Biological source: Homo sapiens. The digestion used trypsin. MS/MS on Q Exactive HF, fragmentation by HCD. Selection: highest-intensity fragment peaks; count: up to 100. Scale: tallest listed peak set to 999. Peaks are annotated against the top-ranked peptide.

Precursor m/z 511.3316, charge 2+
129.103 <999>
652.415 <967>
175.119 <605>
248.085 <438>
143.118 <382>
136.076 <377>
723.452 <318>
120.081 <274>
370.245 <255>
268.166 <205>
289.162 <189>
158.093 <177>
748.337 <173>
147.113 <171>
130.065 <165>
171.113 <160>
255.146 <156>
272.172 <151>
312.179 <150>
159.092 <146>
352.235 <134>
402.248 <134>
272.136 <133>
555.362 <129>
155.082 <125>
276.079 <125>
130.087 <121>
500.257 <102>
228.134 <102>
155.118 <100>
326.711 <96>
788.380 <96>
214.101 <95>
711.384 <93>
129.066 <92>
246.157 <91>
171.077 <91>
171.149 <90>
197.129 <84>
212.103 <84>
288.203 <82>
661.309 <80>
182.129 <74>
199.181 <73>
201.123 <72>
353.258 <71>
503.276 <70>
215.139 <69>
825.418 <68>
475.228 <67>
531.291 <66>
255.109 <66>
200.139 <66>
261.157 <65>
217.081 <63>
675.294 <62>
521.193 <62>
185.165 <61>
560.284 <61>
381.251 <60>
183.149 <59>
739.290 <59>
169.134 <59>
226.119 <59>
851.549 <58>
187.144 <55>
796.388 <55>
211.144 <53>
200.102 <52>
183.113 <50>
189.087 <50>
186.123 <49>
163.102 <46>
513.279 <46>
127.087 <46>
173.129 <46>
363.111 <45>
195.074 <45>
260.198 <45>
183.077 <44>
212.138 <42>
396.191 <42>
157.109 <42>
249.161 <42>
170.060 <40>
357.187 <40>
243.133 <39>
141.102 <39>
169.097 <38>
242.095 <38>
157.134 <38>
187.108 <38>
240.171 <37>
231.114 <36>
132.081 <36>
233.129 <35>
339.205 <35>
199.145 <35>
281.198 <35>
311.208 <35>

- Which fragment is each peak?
  175.119 y(1)
272.172 y(2)
555.362 y(5)
652.415 y(6)
326.711 y(6) 2+
723.452 y(7)
851.549 y(8)
171.113 b(2)
370.245 b(4)
157.109 y(1)-H2O
158.093 y(1)-NH3
255.146 y(2)-NH3
281.198 b(3)-H2O
352.235 b(4)-H2O
143.118 a(2)
226.119 int APG
268.166 int PGI
339.205 int APGI
381.251 int PGII

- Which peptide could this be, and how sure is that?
  GLKAPGIIPR [very high]

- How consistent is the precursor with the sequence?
  Since the calculated m/z is 511.3295, the error works out to +4.2 ppm.